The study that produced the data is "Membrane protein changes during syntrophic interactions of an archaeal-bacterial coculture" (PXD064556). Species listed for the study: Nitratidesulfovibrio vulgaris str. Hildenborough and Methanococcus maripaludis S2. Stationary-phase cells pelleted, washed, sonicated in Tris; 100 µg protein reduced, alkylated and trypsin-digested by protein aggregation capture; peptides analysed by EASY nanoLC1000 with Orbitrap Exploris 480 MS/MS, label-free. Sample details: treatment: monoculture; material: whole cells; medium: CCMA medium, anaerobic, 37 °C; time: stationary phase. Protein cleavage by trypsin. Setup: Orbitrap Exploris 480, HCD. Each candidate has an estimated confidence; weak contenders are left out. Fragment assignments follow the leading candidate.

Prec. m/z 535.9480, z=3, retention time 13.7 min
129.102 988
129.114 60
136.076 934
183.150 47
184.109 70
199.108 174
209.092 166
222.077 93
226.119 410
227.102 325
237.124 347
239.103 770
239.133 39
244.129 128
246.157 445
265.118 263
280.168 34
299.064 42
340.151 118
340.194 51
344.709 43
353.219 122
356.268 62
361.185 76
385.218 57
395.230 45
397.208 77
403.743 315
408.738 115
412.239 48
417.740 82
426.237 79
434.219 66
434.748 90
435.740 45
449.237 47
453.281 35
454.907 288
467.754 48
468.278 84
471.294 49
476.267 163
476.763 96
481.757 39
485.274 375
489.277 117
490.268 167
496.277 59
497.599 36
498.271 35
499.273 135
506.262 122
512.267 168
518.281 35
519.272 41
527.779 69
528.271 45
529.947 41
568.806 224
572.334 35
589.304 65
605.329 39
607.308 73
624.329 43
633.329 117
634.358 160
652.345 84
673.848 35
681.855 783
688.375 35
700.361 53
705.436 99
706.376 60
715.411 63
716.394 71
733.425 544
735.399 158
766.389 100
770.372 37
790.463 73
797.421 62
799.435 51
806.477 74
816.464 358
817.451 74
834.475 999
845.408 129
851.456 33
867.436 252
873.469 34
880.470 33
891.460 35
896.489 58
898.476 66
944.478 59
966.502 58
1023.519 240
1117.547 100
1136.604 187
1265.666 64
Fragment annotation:
m/z 246.16: y2 +AR
m/z 361.19: y3 +D
m/z 489.28: y4 +K
m/z 652.35: y5 +Y
m/z 766.39: y6 +N
m/z 867.44: y7 +T
m/z 434.22: y7^2
m/z 966.50: y8 +V
m/z 1023.52: y9 +G
m/z 512.27: y9^2
m/z 1136.60: y10 +L
m/z 568.81: y10^2
m/z 1265.67: y11 +E
m/z 633.33: y11^2
m/z 681.86: y12^2 +P
m/z 454.91: y12^3
m/z 244.13: b2 +DK
m/z 1117.55: b10
m/z 624.33: y11-18^2
m/z 226.12: b2-18
m/z 227.10: b2-17
m/z 529.95: prec-18^3
m/z 397.21: int PELG
m/z 496.28: int PELGV
m/z 129.11: imm. R
m/z 136.08: imm. Y
Assignment: DKPELGVTNYKDAR (99%)
Mods: none
Molecular formula: C69H112N20O24
Precursor mass error: +3.9 ppm
Bond coverage: 11 of 13
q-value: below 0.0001
Source protein: CBS domain-containing protein (MMP1359, Q6LXJ1)
Species: Methanococcus maripaludis
Residues whose order the peaks leave open: D1-K2, A13-R14